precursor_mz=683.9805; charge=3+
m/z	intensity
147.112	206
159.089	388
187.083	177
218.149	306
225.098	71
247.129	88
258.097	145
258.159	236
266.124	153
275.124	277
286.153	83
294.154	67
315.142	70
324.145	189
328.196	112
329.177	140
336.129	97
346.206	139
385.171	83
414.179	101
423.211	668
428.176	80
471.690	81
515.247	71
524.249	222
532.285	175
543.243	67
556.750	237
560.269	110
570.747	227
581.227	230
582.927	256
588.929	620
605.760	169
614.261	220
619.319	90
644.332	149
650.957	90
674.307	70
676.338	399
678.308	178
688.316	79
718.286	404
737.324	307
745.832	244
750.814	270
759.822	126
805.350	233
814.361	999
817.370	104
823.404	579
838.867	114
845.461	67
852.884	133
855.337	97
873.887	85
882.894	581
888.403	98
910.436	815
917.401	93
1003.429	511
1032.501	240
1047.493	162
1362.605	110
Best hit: VWHHQEADHSFGSWQAK
Probability correct: 99%
Formula: C93H124N28O26
Calculated mass: 2048.9242 Da
Mass error: -2.2 ppm
Share of listed intensity explained: 77%
Measured neutral mass: 2048.920 Da
Cleavage: one end was not made by the enzyme
Residues whose order the peaks leave open: none
Labelled peaks: 147.112 is y1, 218.149 is y2, 346.206 is y3, 532.285 is y4, 619.319 is y5, 676.338 is y6, 823.404 is y7, 910.436 is y8, 1047.493 is y9, 524.249 is y9++, 1362.605 is y12, 745.832 is y13++, 814.361 is y14++, 543.243 is y14+++, 882.894 is y15++, 588.929 is y15+++, 650.957 is y16+++, 286.153 is b2, 423.211 is b3, 560.269 is b4, 817.370 is b6, 888.403 is b7, 1003.429 is b8, 570.747 is b9++, 614.261 is b10++, 759.822 is b13++, 328.196 is y3-H2O, 329.177 is y3-NH3, 515.247 is y9-H2O++, 737.324 is y13-NH3++, 805.350 is y14-H2O++, 873.887 is y15-H2O++, 750.814 is b13-H2O++, 258.159 is a2, 678.308 is parent-NH3+++, 225.098 is HS internal, 247.129 is HH-CO internal, 266.124 is HQ internal, 275.124 is HH internal, 315.142 is WQ internal, 324.145 is WH internal, 159.089 is immonium W

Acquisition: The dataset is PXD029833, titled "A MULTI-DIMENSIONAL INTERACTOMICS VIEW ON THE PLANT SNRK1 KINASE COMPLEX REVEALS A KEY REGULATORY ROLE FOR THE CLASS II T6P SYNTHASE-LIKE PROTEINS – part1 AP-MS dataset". Biological source: Arabidopsis thaliana. Enzyme used for proteolysis: trypsin.